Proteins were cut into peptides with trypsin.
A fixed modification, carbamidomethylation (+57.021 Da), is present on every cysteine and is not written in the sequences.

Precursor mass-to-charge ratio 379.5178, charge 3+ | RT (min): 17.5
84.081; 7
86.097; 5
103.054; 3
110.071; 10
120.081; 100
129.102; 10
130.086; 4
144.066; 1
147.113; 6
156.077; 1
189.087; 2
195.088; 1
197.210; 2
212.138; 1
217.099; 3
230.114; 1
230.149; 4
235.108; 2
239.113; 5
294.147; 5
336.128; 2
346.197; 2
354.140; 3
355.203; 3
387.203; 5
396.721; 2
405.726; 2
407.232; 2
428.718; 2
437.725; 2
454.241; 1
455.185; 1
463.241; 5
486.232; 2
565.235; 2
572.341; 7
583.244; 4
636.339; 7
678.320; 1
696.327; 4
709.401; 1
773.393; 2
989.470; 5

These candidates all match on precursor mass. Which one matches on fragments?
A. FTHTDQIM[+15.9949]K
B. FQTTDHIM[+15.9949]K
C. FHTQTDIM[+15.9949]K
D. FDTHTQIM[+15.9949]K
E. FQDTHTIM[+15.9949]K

The answer is D. The matched b and y ions number 4 for A, 4 for B, 4 for C, 8 for D and 4 for E.

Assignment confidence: 99%
Fragment annotation: 120.081 -> Imm-F, 129.102 -> y1-H2O, 110.071 -> Imm-H, 84.081 -> Imm-K-NH3, 572.341 -> y5-CH4SO, 636.339 -> y5, 147.113 -> y1, 239.113 -> internal-TH, 294.147 -> y2, 86.097 -> Imm-L/I, 387.203 -> y6^2+, 989.470 -> y8, 130.086 -> y1-NH3, 230.149 -> y2-CH4SO, 355.203 -> y6-CH4SO^2+, 354.140 -> internal-DTH, 407.232 -> y3, 235.108 -> a2, 486.232 -> y8-H2O^2+, 405.726 -> y7-CH4SO^2+, 437.725 -> y7^2+, 336.128 -> internal-DTH-H2O, 428.718 -> y7-H2O^2+, 773.393 -> y6, 455.185 -> internal-DTHT, 230.114 -> internal-TQ, 709.401 -> y6-CH4SO